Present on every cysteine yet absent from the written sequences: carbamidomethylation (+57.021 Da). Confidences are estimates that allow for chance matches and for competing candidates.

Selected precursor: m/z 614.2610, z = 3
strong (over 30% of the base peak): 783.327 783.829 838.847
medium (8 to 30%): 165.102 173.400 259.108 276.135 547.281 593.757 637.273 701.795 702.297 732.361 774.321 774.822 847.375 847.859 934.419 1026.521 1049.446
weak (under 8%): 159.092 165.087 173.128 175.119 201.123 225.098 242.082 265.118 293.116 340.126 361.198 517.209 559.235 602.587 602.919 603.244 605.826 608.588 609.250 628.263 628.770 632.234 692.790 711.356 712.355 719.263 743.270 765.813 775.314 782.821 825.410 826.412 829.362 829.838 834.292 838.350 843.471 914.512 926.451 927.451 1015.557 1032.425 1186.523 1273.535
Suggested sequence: FQYESHDSN[Deamidated]GQWWR (0.99)
PTMs: deamidation on N9
Formula: C83H105N23O26
Theoretical neutral mass: 1839.7601 Da
Error: +0.6 ppm
Protein: SnoaL-like domain protein (FEAC_10700, A0A0D8FV33)
Residues: 90-103
Stretches of unproven order: F1-Q2, S8-N9, G10-Q11
What each peak is: [(159.092, "Imm-W"), (175.119, "y1"), (225.098, "internal SH"), (259.108, "b2-NH3"), (265.118, "internal YE-CO"), (276.135, "b2"), (293.116, "internal YE"), (340.126, "internal SHD"), (361.198, "y2"), (517.209, "internal YESH"), (547.281, "y3"), (593.757, "y9^2+"), (608.588, "prec-NH3^3+"), (628.263, "y10-H2O^2+"), (637.273, "y10^2+"), (692.790, "y11-H2O^2+"), (701.795, "y11^2+"), (702.297, "y11^2+ isotope"), (732.361, "y5"), (774.321, "b6-H2O"), (775.314, "b6-NH3"), (783.327, "y12^2+"), (783.829, "y12^2+ isotope"), (838.350, "y13-H2O^2+"), (838.847, "y13-NH3^2+"), (934.419, "y7"), (1032.425, "y8-NH3"), (1049.446, "y8"), (1273.535, "y10")]

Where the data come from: The origin of the sample is Ferrimicrobium acidiphilum DSM 19497. Sample details: run type: fraction series; strain: DSM 19497; material: cells; fraction: basic reverse phase fraction 09. Proteolysis was carried out with trypsin. The instrument was Orbitrap Fusion, and the fragmentation method was HCD.